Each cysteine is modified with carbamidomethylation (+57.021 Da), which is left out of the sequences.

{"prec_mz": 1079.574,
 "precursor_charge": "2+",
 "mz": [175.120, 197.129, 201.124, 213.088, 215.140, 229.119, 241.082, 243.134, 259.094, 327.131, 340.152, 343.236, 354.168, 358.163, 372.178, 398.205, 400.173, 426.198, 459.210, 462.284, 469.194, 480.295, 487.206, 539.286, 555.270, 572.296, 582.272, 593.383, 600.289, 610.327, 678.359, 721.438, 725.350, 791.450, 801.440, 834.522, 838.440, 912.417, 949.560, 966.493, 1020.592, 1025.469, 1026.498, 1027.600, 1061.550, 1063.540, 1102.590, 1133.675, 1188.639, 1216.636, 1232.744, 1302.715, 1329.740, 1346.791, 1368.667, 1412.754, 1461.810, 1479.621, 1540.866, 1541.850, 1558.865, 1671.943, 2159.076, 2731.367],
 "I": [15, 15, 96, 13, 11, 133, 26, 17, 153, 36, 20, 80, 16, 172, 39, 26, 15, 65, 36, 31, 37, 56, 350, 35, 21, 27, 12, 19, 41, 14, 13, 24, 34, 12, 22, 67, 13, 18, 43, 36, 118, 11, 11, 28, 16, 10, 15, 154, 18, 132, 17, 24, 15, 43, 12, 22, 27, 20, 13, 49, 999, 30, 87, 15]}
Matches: {"DLEEIPDNVIADLQIHPVK": "99%"}
Explained intensity: 83%
Cleavages seen: 15 of 18
Fragment matches:
* 343.236 = y3
* 480.295 = y4
* 593.383 = y5
* 721.438 = y6
* 834.522 = y7
* 949.560 = y8
* 1020.592 = y9
* 1133.675 = y10
* 1232.744 = y11
* 1346.791 = y12
* 1461.810 = y13
* 1558.865 = y14
* 1671.943 = y15
* 229.119 = b2
* 358.163 = b3
* 487.206 = b4
* 600.289 = b5
* 462.284 = y4-18
* 1540.866 = y14-18
* 1541.850 = y14-17
* 340.152 = b3-18
* 469.194 = b4-18
* 582.272 = b5-18
* 201.124 = a2
* 459.210 = a4
* 572.296 = a5
* 197.129 = internal PV
* 213.088 = internal PD
* 215.140 = internal LE-28
* 241.082 = internal EE-18
* 243.134 = internal LE
* 259.094 = internal EE
* 327.131 = internal PDN
* 354.168 = internal LEE-18
* 372.178 = internal LEE
* 426.198 = internal PDNV
* 539.286 = internal PDNVI
* 610.327 = internal PDNVIA

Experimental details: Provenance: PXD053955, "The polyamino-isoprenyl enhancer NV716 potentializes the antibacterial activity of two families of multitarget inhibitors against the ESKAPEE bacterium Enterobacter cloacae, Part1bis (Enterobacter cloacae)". The material is from Enterobacter cloacae. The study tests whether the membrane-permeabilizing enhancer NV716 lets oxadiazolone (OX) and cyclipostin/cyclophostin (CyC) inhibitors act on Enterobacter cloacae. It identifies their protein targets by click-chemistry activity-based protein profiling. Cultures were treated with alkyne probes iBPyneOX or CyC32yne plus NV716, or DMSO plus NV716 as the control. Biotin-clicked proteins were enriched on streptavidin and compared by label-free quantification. Experimental condition: strain: ATCC 23355; material: cell lysate; extract: streptavidin enrichment of click-labelled proteins. Cleavage enzyme: trypsin. The instrument in this experiment was Q Exactive Plus. Charge deconvolution was applied to those fragments whose charge was readable.